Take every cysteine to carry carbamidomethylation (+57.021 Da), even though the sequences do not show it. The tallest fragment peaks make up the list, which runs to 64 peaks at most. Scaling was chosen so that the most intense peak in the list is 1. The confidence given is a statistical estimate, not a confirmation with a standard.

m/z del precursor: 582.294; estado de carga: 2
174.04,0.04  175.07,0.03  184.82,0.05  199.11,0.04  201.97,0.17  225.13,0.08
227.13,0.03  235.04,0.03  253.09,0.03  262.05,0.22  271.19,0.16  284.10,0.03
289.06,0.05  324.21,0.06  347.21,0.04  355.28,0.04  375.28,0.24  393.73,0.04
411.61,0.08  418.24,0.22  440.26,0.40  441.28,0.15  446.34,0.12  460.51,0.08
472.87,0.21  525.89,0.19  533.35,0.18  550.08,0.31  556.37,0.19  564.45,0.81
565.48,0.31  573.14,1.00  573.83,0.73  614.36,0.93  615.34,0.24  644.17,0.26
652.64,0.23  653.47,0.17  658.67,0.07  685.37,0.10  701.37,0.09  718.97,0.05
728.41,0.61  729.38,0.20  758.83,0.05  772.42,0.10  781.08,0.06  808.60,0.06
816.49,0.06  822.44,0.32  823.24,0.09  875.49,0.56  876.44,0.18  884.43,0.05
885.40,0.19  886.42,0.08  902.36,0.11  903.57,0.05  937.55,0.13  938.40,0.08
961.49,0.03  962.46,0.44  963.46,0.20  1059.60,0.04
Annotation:
ion	m/z
y1+	175.07
y2+	262.05
y3+	375.28
y4+	446.34
y6+	614.36
y7+	728.41
y8+	875.49
y9+	962.46
b2+	201.97
b3+	289.06
b5+	550.08
b9+	902.36
y9-H2O++	472.87
b3-H2O+	271.19
b4-H2O+	418.24
b7-NH3+	701.37
b9-H2O+	884.43
b9-NH3+	885.40
a2+	174.04
a10+	961.49
p-H2O++	573.14
y6+ iso1	615.34
y7+ iso1	729.38
y8+ iso1	876.44
b9-NH3+ iso1	886.42
y9+ iso1	963.46
Candidate: NSSFNPAALSR
ID confidence: very strong, 99%
Matched intensity: 55%; Cleavages seen: 8 of 10; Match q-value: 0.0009; Source protein: Trans-acting T-cell-specific transcription factor GATA-3 (GATA3, P23771); Neutral mass: 1162.573 Da; Order not shown by the fragments: N1-S2, P6-A7

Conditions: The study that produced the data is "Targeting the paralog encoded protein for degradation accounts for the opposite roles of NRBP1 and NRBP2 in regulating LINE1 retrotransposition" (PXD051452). Taxon: Homo sapiens. The sample: strain: MCF-7; material: cells; extract: immunoprecipitate, in-gel trypsin digest. Protein digestion was performed with trypsin. Fragment tolerance: 0.5 m/z.